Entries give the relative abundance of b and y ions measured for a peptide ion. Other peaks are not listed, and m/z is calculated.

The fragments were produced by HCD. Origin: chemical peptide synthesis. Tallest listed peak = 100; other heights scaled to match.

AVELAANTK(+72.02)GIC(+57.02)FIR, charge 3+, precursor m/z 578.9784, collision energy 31
171.113 (100%) b2,
175.119 (55%) y1,
300.155 (42%) b3,
435.271 (20%) y3,
288.203 (19%) y2,
765.408 (17%) y6,
484.277 (17%) b5,
555.314 (15%) b6,
413.239 (11%) b4,
780.908 (11%) b14^2,
770.404 (7%) b8,
669.357 (5%) b7,
965.524 (3%) y7,
383.207 (3%) y6^2,
1027.542 (2%) b10,
970.520 (2%) b9,
514.275 (2%) b10^2,
218.139 (1%) y3^2,
1140.626 (1%) b11,
724.366 (1%) b13^2,
1066.571 (1%) y8,
590.811 (1%) y9^2,
661.848 (1%) y11^2,
595.302 (1%) y4

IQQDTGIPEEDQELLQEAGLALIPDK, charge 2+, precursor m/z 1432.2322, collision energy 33
359.193 (100%) y3,
242.150 (24%) b2,
472.277 (17%) y4,
643.305 (16%) b6,
262.140 (11%) y2,
147.113 (11%) y1,
756.389 (10%) b7,
370.208 (9%) b3,
656.398 (8%) y6,
826.503 (7%) y8,
485.235 (6%) b4,
1154.642 (6%) y11,
897.540 (6%) y9,
1026.583 (6%) y10,
1267.726 (5%) y12

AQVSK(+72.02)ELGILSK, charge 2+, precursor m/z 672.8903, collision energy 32
200.103 (100%) b2,
234.145 (51%) y2,
147.113 (48%) y1,
1145.678 (48%) y10,
1046.609 (29%) y9,
299.171 (23%) b3,
347.229 (19%) y3,
586.320 (17%) b5,
759.461 (16%) y7,
517.334 (16%) y5,
630.419 (13%) y6,
386.203 (10%) b4,
828.446 (9%) b7,
480.292 (7%) y8^2,
715.362 (6%) b6,
523.808 (5%) y9^2,
460.313 (4%) y4,
959.577 (4%) y8,
885.468 (4%) b8,
998.552 (4%) b9

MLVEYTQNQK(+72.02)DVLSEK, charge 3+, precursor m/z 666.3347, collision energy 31
245.132 (100%) b2,
363.187 (90%) y3,
690.367 (67%) y6,
890.483 (66%) y7,
575.340 (50%) y5,
147.113 (44%) y1,
636.306 (36%) b5,
476.271 (30%) y4,
344.200 (24%) b3,
276.155 (18%) y2,
1132.584 (16%) y9,
737.354 (14%) b6,
1018.542 (9%) y8,
865.412 (7%) b7,
979.455 (6%) b8,
681.349 (6%) y11^2,
509.774 (6%) y8^2,
925.946 (4%) b15^2,
566.796 (4%) y9^2,
761.366 (2%) b12^2,
182.097 (2%) y3^2

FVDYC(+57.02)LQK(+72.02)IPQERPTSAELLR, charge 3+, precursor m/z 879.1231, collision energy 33
698.881 (100%) y12^2,
919.510 (52%) y15^2,
976.052 (51%) y16^2,
855.481 (41%) y14^2,
755.423 (33%) y13^2,
362.171 (29%) b3,
175.119 (16%) y1,
875.435 (15%) b13^2,
247.144 (15%) b2,
886.499 (9%) y8,
521.804 (6%) y9^2,
401.287 (6%) y3,
650.354 (3%) y11^2,
288.203 (2%) y2,
525.234 (2%) b4,
1396.754 (2%) y12,
586.325 (2%) y10^2,
688.399 (1%) y6,
601.367 (1%) y5

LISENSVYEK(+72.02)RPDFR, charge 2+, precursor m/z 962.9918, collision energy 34
322.187 (100%) y2,
1603.796 (56%) b13,
175.119 (12%) y1,
890.484 (7%) y6,
534.267 (7%) y4,
741.870 (6%) y11^2,
1391.717 (6%) b11,
227.175 (5%) b2,
849.908 (4%) y13^2,
314.207 (4%) b3,
644.325 (2%) b6,
906.450 (2%) y14^2,
906.457 (2%) b8

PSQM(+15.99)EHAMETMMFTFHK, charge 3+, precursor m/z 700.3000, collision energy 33
363.647 (100%) b6^2,
284.172 (65%) y2,
399.166 (63%) b7^2,
810.397 (44%) y6,
679.356 (40%) y5,
147.113 (39%) y1,
185.092 (36%) b2,
579.731 (34%) b10^2,
1042.485 (30%) y8,
431.240 (27%) y3,
1302.568 (26%) y10,
532.288 (26%) y4,
1001.420 (25%) y16^2,
1171.527 (24%) y9,
941.437 (23%) y7,
797.325 (20%) b7,
529.208 (19%) b9^2,
1373.605 (16%) y11,
645.252 (15%) b11^2,
1158.455 (15%) b10,
726.288 (15%) b6,
1057.408 (14%) b9,
589.229 (11%) b5,
464.686 (11%) b8^2,
928.365 (8%) b8,
313.151 (7%) b3

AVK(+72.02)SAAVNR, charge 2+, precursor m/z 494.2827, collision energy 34
617.337 (100%) y6,
817.453 (68%) y7,
530.305 (34%) y5,
459.267 (16%) y4,
175.119 (16%) y1,
171.113 (12%) b2,
409.230 (9%) y7^2,
371.229 (9%) b3,
388.230 (5%) y3,
289.162 (5%) y2,
529.298 (2%) b5,
458.764 (2%) y8^2

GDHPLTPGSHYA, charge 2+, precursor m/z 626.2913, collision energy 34
310.115 (100%) b3,
631.283 (86%) y6,
942.468 (58%) y9,
862.405 (28%) b9,
732.331 (25%) y7,
621.299 (24%) b6,
500.236 (22%) b10^2,
390.177 (20%) y3,
253.118 (15%) y2,
845.415 (15%) y8,
520.251 (12%) b5,
999.464 (7%) b10,
407.167 (6%) b4,
775.373 (5%) b8,
540.267 (5%) y10^2,
534.231 (5%) y5,
471.738 (4%) y9^2,
581.767 (4%) b11^2,
477.209 (2%) y4,
173.056 (1%) b2

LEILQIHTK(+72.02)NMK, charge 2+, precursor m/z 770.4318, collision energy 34
243.134 (100%) b2,
830.419 (55%) y6,
356.218 (44%) b3,
943.503 (33%) y7,
693.360 (30%) y5,
1184.646 (23%) y9,
1071.562 (22%) y8,
147.113 (18%) y1,
592.312 (16%) y4,
392.196 (11%) y3,
592.826 (10%) y9^2,
1297.730 (8%) y10,
597.361 (8%) b5,
469.302 (7%) b4,
649.368 (7%) y10^2,
278.153 (6%) y2,
1262.710 (3%) b10,
710.445 (3%) b6,
847.504 (2%) b7,
948.551 (2%) b8,
713.890 (2%) y11^2,
472.255 (2%) y7^2,
415.713 (2%) y6^2

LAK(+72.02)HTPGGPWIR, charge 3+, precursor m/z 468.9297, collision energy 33
782.431 (100%) y7,
685.378 (48%) y6,
474.282 (27%) y3,
883.478 (24%) y8,
391.719 (23%) y7^2,
175.119 (23%) y1,
628.357 (18%) y5,
571.335 (16%) y4,
286.171 (13%) y4^2,
623.351 (12%) b5,
288.203 (11%) y2,
1020.537 (11%) y9,
522.303 (9%) b4,
385.245 (9%) b3,
185.128 (8%) b2,
510.772 (5%) y9^2,
646.349 (5%) y11^2,
261.655 (5%) b4^2,
610.830 (3%) y10^2,
312.179 (3%) b5^2

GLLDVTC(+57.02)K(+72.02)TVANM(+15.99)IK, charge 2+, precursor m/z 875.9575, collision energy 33
592.312 (100%) y5,
171.113 (99%) b2,
792.428 (95%) y7,
399.224 (81%) b4,
521.275 (69%) y4,
147.113 (50%) y1,
691.381 (48%) y6,
992.544 (48%) y8,
284.197 (37%) b3,
407.232 (34%) y3,
498.292 (22%) b5,
260.197 (22%) y2,
599.340 (11%) b6

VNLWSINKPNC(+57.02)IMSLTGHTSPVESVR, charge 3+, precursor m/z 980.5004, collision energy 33
214.119 (100%) b2,
1169.591 (99%) y11,
175.119 (61%) y1,
992.983 (48%) y18^2,
686.383 (48%) y6,
874.463 (42%) y8,
1170.594 (42%) y21^2,
773.415 (41%) y7,
327.203 (33%) b3,
1068.543 (32%) y10,
1500.748 (28%) y14,
1369.707 (25%) y13,
361.219 (23%) y3,
490.262 (21%) y4

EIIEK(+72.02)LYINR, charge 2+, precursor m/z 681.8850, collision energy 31
243.134 (100%) b2,
565.309 (99%) y4,
1007.552 (69%) y7,
1120.636 (66%) y8,
678.393 (65%) y5,
878.509 (63%) y6,
402.246 (41%) y3,
175.119 (36%) y1,
289.162 (32%) y2,
485.261 (10%) b4,
356.218 (9%) b3,
439.758 (8%) y6^2,
504.280 (4%) y7^2,
685.377 (4%) b5,
798.461 (3%) b6,
961.524 (2%) b7,
537.808 (1%) b8^2